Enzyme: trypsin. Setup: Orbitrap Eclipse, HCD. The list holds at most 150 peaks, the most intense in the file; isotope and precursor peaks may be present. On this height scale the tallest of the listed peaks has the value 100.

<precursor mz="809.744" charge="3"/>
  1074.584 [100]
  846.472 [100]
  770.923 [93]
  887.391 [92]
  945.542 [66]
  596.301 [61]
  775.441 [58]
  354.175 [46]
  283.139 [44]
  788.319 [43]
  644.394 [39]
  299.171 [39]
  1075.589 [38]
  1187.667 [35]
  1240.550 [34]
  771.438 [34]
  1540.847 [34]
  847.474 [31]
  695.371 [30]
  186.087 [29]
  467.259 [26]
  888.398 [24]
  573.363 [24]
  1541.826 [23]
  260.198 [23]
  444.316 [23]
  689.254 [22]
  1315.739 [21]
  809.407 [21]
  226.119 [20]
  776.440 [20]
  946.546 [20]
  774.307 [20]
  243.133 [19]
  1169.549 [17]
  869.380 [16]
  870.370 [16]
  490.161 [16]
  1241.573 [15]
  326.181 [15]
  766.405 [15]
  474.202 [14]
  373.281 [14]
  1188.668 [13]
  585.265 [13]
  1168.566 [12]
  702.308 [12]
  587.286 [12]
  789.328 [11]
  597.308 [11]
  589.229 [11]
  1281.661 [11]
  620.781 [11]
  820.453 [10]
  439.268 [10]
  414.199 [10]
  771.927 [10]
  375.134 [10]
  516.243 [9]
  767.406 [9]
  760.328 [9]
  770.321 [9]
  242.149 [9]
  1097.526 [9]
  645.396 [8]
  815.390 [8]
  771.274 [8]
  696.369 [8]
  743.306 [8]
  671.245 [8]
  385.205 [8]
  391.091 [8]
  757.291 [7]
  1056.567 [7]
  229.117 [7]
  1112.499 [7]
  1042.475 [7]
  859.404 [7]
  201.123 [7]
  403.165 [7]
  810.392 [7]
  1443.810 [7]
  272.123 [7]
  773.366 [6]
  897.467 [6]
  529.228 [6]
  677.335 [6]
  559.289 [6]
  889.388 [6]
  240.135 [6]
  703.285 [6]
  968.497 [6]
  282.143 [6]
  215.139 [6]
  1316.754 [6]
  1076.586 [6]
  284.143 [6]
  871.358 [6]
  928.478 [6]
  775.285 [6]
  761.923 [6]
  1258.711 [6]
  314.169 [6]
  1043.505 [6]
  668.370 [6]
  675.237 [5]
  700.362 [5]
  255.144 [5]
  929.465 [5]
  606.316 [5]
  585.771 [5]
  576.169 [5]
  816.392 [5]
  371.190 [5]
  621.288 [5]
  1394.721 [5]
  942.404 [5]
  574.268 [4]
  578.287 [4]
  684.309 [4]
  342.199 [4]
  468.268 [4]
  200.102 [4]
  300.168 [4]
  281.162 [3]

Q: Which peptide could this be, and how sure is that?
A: NAIDDGCVVPGAGAIEVAMAEALIK
Conf.: high
Runners-up: none in contention

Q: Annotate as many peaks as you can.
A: b2 at 186.087 | int. AGA at 200.102 | int. ID-CO at 201.123 | int. IE-CO at 215.139 | int. PGA at 226.119 | int. ID at 229.117 | int. GAI at 242.149 | int. IE at 243.133 | y2 at 260.198 | int. AEA at 272.123 | b3-H2O at 281.162 | b3-NH3 at 282.143 | int. PGAG at 283.139 | int. PGAG isotope at 284.143 | b3 at 299.171 | int. AIE at 314.169 | int. IEV at 342.199 | int. PGAGA at 354.175 | int. GAIE at 371.190 | y3 at 373.281 | int. DGCV at 375.134 | int. AEAL at 385.205 | int. DDGC at 391.091 | int. AMAE at 403.165 | b4 at 414.199 | y4 at 444.316 | int. PGAGAI at 467.259 | b5 at 529.228 | y5 at 573.363 | y6 at 644.394 | y6 isotope at 645.396 | b7-H2O at 671.245 | b7 at 689.254 | a8 at 760.328 | y16-H2O++ at 761.923 | b8-H2O at 770.321 | y16++ at 770.923 | y7 at 775.441 | y7 isotope at 776.440 | b8 at 788.319 | b8 isotope at 789.328 | y17++ at 820.453 | y8 at 846.472 | y8 isotope at 847.474 | b9-H2O at 869.380 | b9-NH3 at 870.370 | b9 at 887.391 | b9 isotope at 888.398 | y9 at 945.542 | y9 isotope at 946.546 | y10-H2O at 1056.567 | y10 at 1074.584 | y10 isotope at 1075.589 | y10 2nd isotope at 1076.586 | b12 at 1112.499 | y11 at 1187.667 | y11 isotope at 1188.668 | b14 at 1240.550 | y12 at 1258.711 | y13 at 1315.739 | y15 at 1443.810 | y16 at 1540.847

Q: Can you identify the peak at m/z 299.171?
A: Ion b3 is the peak at m/z 299.171: the first 3 residues (NAI), charge 1+.

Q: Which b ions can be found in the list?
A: b2, b3, b4, b5, b7, b8, b9, b12 and b14.

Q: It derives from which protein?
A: T-complex protein 1 subunit zeta (Cct6a, G3I2M1), residues 400 to 424.